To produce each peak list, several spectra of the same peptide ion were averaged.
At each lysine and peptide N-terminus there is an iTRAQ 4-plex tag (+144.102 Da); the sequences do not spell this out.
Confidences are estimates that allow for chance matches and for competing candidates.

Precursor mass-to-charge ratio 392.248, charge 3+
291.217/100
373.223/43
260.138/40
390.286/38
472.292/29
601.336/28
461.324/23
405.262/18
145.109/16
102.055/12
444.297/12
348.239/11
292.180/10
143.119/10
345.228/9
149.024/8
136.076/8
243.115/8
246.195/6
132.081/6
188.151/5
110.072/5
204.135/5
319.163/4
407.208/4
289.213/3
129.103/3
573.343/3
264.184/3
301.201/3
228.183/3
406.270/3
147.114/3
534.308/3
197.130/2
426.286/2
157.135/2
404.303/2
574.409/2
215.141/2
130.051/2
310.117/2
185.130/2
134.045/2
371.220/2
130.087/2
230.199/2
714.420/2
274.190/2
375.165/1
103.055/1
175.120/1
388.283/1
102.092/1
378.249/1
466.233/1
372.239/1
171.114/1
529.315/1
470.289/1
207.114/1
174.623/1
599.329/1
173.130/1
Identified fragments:
ion	m/z
y1	291.217
y2	390.286
y3	461.324
y4	574.409
b1	260.138
b2	373.223
b3	472.292
b4	601.336
b5	714.420
y1-NH3	274.190
a2	345.228
a3	444.297
a4	573.343
internal AV-CO	143.119
internal IA-CO	157.135
internal AV	171.114
internal IA	185.130
immonium E	102.055
whole tag	145.109
Assignment: DLVEIAVK, probability 99%
Chemical formula: C48[13C]6H95N11[15N]2O15; Bonds covered: 7 of 7; Order not fixed by the main ion series: none

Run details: The sample originates from Plasmodium falciparum. Fragmentation | HCD.